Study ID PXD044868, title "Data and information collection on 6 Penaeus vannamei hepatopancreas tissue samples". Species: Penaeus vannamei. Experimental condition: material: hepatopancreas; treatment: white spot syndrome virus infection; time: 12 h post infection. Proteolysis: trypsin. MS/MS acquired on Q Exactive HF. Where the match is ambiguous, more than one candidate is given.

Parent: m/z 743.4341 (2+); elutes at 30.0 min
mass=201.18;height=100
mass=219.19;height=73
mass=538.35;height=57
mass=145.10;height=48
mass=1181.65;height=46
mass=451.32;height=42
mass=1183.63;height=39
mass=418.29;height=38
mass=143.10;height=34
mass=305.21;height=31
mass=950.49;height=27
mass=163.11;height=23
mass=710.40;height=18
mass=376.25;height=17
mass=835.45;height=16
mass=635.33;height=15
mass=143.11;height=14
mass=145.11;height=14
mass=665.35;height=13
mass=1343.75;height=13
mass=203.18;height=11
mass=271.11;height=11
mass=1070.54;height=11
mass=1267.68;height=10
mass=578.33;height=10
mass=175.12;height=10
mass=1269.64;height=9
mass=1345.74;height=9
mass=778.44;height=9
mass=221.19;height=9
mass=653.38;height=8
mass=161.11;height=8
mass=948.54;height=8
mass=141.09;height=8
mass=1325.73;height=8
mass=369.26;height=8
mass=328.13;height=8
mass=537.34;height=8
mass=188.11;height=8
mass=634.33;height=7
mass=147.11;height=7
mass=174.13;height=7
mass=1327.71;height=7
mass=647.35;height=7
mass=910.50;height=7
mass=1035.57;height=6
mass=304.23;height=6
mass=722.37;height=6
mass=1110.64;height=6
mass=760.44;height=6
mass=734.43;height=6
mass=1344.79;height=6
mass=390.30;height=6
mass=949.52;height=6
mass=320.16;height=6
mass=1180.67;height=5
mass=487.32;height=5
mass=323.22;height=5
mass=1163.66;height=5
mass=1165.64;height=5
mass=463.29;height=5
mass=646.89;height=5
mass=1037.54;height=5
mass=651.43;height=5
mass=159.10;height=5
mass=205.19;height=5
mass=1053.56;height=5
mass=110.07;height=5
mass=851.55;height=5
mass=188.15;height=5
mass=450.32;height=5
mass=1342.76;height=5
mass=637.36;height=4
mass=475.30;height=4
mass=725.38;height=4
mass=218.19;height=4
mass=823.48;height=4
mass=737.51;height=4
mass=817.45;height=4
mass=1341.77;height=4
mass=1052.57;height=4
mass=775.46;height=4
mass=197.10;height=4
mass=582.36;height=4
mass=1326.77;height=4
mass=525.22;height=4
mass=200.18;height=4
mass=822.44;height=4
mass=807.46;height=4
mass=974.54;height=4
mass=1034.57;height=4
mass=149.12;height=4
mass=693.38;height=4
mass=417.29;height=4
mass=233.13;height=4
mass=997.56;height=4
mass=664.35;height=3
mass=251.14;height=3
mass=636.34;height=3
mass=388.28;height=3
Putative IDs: {"(itraq8)-ASGDSLLSK(itraq8)": "99%"}
Precursor mass error: -8.3 ppm; Species: Penaeus vannamei; Observed mass: 1484.854 Da
Identified fragments: 376.25 -> b1+ | 451.32 -> y1+ | 463.29 -> b2+ | 538.35 -> y2+ | 635.33 -> b4+ | 651.43 -> y3+ | 722.37 -> b5+ | 734.43 -> precursor-H2O++ | 807.46 -> a6+ | 835.45 -> b6+ | 851.55 -> y5+ | 948.54 -> b7+ | 1035.57 -> b8+ | 1110.64 -> y8+